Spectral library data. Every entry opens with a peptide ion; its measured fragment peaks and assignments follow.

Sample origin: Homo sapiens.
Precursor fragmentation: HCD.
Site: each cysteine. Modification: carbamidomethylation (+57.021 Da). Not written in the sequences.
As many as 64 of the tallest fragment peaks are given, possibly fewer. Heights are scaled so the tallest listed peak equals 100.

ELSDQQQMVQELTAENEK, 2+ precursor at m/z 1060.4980
175.119/11
203.066/18 (int SD)
215.139/32 (a2)
223.107/10
225.123/9 (b2-H2O)
237.134/24
240.098/17
243.134/19 (b2)
244.092/32 (int DQ)
251.103/22
257.124/18 (int QQ)
258.145/21 (y2-H2O)
306.158/11
312.156/19 (b3-H2O)
331.124/25 (int SDQ)
355.163/9
368.157/21
373.172/16 (y3-NH3)
390.197/61 (y3)
427.181/21 (b4-H2O)
442.156/11
444.210/17 (int LSDQ)
459.185/18 (int SDQQ)
501.230/9 (y4-H2O)
519.239/51 (y4)
555.242/10 (b5-H2O)
573.255/18 (b5)
587.242/10
590.279/91 (y5)
678.266/32
683.297/28 (b6-H2O)
691.324/100 (y6)
701.309/25 (b6)
804.412/55 (y7)
811.358/33 (b7-H2O)
829.361/10 (b7)
830.362/11 (b7 M+1)
933.455/65 (y8)
942.397/25 (b8-H2O)
960.424/16 (b8)
1042.472/13
1043.499/25 (y9-H2O)
1044.483/53 (y9-NH3)
1051.511/11
1052.021/39
1092.442/10
1098.469/11
1160.579/90 (y10)
1223.090/9
1236.506/10
1245.528/9
1246.544/10
1256.584/9
1266.595/10
1274.599/9 (y11-NH3)
1291.626/85 (y11)
1317.571/10
1402.658/29 (y12-NH3)
1419.680/48 (y12)
1432.620/10
1491.726/11
1530.719/20 (b13)
1547.726/22 (y13)
1548.722/29 (y13 M+1)
Confidence: near certain

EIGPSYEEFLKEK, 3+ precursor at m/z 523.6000
120.081/16 (imm F)
127.087/38 (int GP-CO)
129.066/23
129.102/35 (y1-H2O)
130.086/12 (y1-NH3)
136.075/28 (imm Y)
147.113/19 (y1)
155.081/39 (int GP)
157.097/7 (int PS-CO)
167.055/6
170.117/5
185.092/5 (int PS)
197.128/93
215.139/91 (a2)
223.107/31 (int SY-CO)
224.103/13 (int GPS-H2O)
225.124/40 (b2-H2O)
240.134/14
242.113/23 (int GPS)
251.102/7 (int SY)
258.144/18 (y2-H2O)
259.092/5 (int EE)
260.197/5
276.154/19 (y2)
293.112/7 (int YE)
299.060/13
301.058/26
303.056/15
379.713/13
402.733/20
404.248/32 (y3)
407.262/5
419.033/7
423.883/40 (y10+++)
436.891/11
437.219/13
442.890/13 (y11+++)
452.742/18 (y7-H2O++)
461.747/5 (y7++)
511.926/6
516.211/5
517.335/25 (y4)
536.302/5
537.314/5
539.282/7
543.281/42 (y8++)
577.788/27 (y9-H2O++)
586.794/100 (y9++)
590.326/12
635.320/52 (y10++)
647.312/5
654.824/11 (y11-H2O++)
663.830/90 (y11++)
664.317/49
665.345/15
775.432/6 (y6-H2O)
793.444/35 (y6)
804.450/5
828.415/7
915.441/14
922.487/51 (y7)
1085.547/20 (y8)
1086.535/9
1172.576/27 (y9)
Confidence: near certain

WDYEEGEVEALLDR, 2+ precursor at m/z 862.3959
120.081/19
129.102/11
130.066/20
136.076/41 (imm Y)
136.084/3
141.102/4
147.113/4
159.092/51 (imm W)
170.060/5
170.232/4
175.119/45 (y1)
187.145/6
199.181/5
201.123/6
215.140/6
226.119/4
256.516/4
260.107/5
265.119/10 (int YE-CO)
285.087/36
290.146/5 (y2)
293.114/19 (int YE)
302.114/67 (b2)
403.230/20 (y3)
408.139/6 (int DYE)
442.258/5
448.148/9
454.738/5
465.180/12 (b3)
516.321/9 (y4)
549.197/10
587.352/32 (y5)
627.814/7
673.380/10
716.396/30 (y6)
815.461/48 (y7)
871.474/7
889.514/9
891.294/8
893.506/8
925.477/7
944.506/21 (y8)
1001.531/100 (y9)
1112.559/12 (y10-H2O)
1130.570/73 (y10)
1241.606/8 (y11-H2O)
1259.604/53 (y11)
1316.800/8
1422.686/40 (y12)
1455.095/7
1537.715/11 (y13)
1638.325/9
Confidence: near certain

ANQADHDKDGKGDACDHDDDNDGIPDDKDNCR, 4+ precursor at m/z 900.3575
314.145/4 (b3)
328.113/4 (int PDD)
346.660/6 (y5++)
404.172/10 (y6++)
449.191/13 (y3)
456.208/3 (int PDDK)
500.210/3 (b5)
501.209/4 (y8-H2O++)
501.708/5 (y8-NH3++)
510.214/97 (y8++)
564.219/9 (y4)
590.771/4 (b11++)
595.267/13 (y10++)
637.268/3 (b6)
676.791/3 (b13++)
692.315/13 (y5)
749.610/3 (y19+++)
752.299/6 (b7)
793.303/3
803.970/4 (b22+++)
804.292/7
807.340/14 (y6)
808.334/6
816.971/3
817.300/9
822.973/30 (b23+++)
845.332/4
845.994/5
849.837/6 (b16++)
851.338/10
860.668/13 (b24+++)
868.665/3 (y23+++)
891.600/3
891.852/4
895.852/5 (precursor-H2O++++)
896.105/12 (precursor-NH3++++)
896.355/20 (precursor-NH3++++ M+1)
896.601/16 (precursor-NH3++++ M+2)
922.372/6 (y7)
950.378/3
950.869/4 (y16++)
975.880/3 (b18++)
995.413/11 (b9)
1002.400/4 (y8-NH3)
1019.420/100 (y8)
1034.408/3
1072.409/3
1090.419/3
1096.090/3
1096.755/3
1134.430/4
1196.950/3 (b22-NH3++)
1205.448/7 (b22++)
1210.452/3
1224.944/3 (b23-H2O++)
1225.453/7 (b23-NH3++)
1225.936/5
1233.961/18 (b23++)
1276.999/6
1281.494/3 (b24-H2O++)
1282.000/7 (b24-NH3++)
1282.982/3
1290.509/24 (b24++)
1352.573/3 (b13)
Confidence: near certain